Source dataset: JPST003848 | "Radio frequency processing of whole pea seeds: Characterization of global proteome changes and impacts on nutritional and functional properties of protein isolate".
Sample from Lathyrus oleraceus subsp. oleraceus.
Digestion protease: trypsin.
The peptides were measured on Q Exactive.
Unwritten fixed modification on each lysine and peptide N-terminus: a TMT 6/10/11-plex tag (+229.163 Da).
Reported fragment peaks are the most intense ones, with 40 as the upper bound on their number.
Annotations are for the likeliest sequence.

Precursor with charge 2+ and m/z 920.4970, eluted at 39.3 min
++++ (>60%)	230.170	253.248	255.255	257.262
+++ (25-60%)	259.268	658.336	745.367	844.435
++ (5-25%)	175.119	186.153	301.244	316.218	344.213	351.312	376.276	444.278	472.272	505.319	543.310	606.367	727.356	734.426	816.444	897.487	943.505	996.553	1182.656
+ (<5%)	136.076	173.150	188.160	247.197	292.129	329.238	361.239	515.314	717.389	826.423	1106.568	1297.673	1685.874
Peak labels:
* 376.276 = y1 +K
* 505.319 = y2 +E
* 606.367 = y3 +T
* 734.426 = y4 +Q
* 897.487 = y5 +Y
* 996.553 = y6 +V
* 1182.656 = y8 +SV
* 1297.673 = y9 +D
* 344.213 = b1 +N
* 472.272 = b2 +Q
* 543.310 = b3 +A
* 658.336 = b4 +D
* 745.367 = b5 +S
* 844.435 = b6 +V
* 943.505 = b7 +V
* 1106.568 = b8 +Y
* 727.356 = b5-H2O
* 826.423 = b6-H2O
* 316.218 = a1
* 444.278 = a2
* 515.314 = a3
* 816.444 = a6
* 292.129 = internal YQ
* 136.076 = immonium Y
* 230.170 = tag ion
Rank 1: NQADSVVYQTEK, high
PTMs: only the fixed ones; Error: +0.8 ppm; Share of listed intensity explained: 51%; Bonds covered: 11 of 11; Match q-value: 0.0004